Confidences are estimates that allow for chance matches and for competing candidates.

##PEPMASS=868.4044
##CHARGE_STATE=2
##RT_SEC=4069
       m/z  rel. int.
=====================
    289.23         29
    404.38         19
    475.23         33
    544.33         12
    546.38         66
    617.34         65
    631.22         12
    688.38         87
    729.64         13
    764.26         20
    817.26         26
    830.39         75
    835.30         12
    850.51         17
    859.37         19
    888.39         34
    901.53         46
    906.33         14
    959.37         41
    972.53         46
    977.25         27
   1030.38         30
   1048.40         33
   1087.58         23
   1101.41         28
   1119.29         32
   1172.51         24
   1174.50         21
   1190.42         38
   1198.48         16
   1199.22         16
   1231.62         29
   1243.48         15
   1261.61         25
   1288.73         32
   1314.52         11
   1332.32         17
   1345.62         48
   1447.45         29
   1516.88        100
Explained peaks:
- y3 +GGR, 289.23
- y4 +D, 404.38
- y5 +A, 475.23
- y6 +A, 546.38
- y7 +A, 617.34
- y8 +A, 688.38
- y10 +AA, 830.39
- y11 +A, 901.53
- y12 +A, 972.53
- y13 +D, 1087.58
- y14 +S, 1174.50
- y15 +G, 1231.62
- y16 +G, 1288.73
- y17 +G, 1345.62
- b9, 764.26
- b10 +A, 835.30
- b11 +A, 906.33
- b13 +AA, 1048.40
- b16 +AAA, 1261.61
- b7-18, 544.33
- b8-18, 631.22
- b11-18, 888.39
- b12-18, 959.37
- b15-18, 1172.51
- precursor-18(2+), 859.37
Proposed sequence: YGGLGGGSDAAAAAAAADGGR
Probability correct: 50%
Other possibilities: YGGIGGGSDAAAAAAAADGGR (50%)
Precursor neutral mass: 1734.794 Da

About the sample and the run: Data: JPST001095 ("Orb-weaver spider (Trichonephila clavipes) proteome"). Origin (species): Trichonephila clavipes. Recorded for this sample: material: dragline silk. Digestion protease: trypsin. The mass spectrometer was LTQ Orbitrap. Fragment tolerance: 0.5 m/z.